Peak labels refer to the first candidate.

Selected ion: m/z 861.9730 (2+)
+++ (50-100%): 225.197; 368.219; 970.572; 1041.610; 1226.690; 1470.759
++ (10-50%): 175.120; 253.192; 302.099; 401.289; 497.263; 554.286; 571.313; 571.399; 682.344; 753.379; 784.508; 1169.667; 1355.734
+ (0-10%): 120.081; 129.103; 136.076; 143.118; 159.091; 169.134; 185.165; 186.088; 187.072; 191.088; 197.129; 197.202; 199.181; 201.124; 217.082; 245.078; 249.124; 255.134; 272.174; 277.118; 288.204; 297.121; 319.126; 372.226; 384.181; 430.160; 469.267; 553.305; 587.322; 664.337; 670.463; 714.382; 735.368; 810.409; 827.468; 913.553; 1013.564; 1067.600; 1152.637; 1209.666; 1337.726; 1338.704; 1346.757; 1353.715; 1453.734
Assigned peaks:
ion	m/z
y1 +R	175.120
y2 +L	288.204
y3 +L	401.289
y5 +GL	571.399
y6 +V	670.463
y7 +N	784.508
y8 +E	913.553
y9 +G	970.572
y10 +A	1041.610
y11 +Q	1169.667
y12 +G	1226.690
y13 +E	1355.734
y14 +D	1470.759
b2 +[Delta:H(2)C(2)]-LL	253.192
b3 +D	368.219
b4 +E	497.263
b5 +G	554.286
b6 +Q	682.344
b7 +A	753.379
b8 +G	810.409
y11-NH3	1152.637
y12-NH3	1209.666
y13-H2O	1337.726
y13-NH3	1338.704
y14-NH3	1453.734
b6-H2O	664.337
b7-H2O	735.368
a2	225.197
a4	469.267
internal GQ	186.088
internal EG	187.072
internal DE-CO	217.082
internal DE	245.078
internal DEG	302.099
internal DEGQ	430.160
Possible identities:
1. [Delta:H(2)C(2)]-LLDEGQAGENVGLLLR - 0.80

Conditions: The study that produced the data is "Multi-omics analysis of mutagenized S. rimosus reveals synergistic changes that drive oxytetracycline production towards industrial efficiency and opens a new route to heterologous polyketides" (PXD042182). This one is from Streptomyces rimosus subsp. rimosus. Recorded for this sample: material: cells. Proteolysis: trypsin. Data were collected on Q Exactive HF. The software merged each recognised isotope cluster into one peak at charge 1.